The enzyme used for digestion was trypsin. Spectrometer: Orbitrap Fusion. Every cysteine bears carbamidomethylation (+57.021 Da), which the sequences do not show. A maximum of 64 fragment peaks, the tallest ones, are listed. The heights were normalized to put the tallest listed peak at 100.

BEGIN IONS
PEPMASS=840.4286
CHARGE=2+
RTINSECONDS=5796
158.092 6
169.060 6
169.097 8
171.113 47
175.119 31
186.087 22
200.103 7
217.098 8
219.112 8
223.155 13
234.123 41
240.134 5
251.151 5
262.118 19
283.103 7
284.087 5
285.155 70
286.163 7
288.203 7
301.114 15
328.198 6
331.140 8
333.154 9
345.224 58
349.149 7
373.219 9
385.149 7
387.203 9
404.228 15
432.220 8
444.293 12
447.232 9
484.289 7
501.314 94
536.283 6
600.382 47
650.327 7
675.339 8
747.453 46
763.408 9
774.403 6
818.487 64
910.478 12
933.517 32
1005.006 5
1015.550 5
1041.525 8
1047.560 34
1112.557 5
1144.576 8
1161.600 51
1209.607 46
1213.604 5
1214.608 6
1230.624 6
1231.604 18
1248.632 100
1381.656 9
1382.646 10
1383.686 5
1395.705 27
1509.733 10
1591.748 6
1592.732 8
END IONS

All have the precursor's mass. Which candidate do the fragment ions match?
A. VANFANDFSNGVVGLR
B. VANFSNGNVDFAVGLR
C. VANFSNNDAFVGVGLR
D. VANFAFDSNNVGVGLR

Option C, VANFSNNDAFVGVGLR. Matched b and y ions stand at 11 for A, 12 for B, 17 for C and 13 for D.

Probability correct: 99%
Identified fragments: 158.09 = y1-NH3 | 171.11 = b2 | 175.12 = y1 | 186.09 = internal AN | 219.11 = internal AF | 234.12 = internal NF-CO | 262.12 = internal NF | 285.16 = b3 | 288.20 = y2 | 301.11 = internal NDA | 328.20 = y3-NH3 | 331.14 = internal NFS-H2O | 333.15 = internal ANF | 345.22 = y3 | 349.15 = internal NFS | 404.23 = a4 | 432.22 = b4 | 444.29 = y4 | 484.29 = y5-NH3 | 501.31 = y5 | 600.38 = y6 | 747.45 = y7 | 818.49 = y8 | 933.52 = y9 | 1047.56 = y10 | 1144.58 = y11-NH3 | 1161.60 = y11 | 1230.62 = y12-H2O | 1231.60 = y12-NH3 | 1248.63 = y12 | 1395.71 = y13 | 1509.73 = y14
Further peaks fit a co-eluting peptide: VAQGDPAMFLNYPTR, 2+, precursor 840.42. Ions: 373.22 = y3 | 536.28 = y4 | 650.33 = y5 | 763.41 = y6 | 910.48 = y7 | 1112.56 = y9 | 1209.61 = y10 | 1381.66 = y12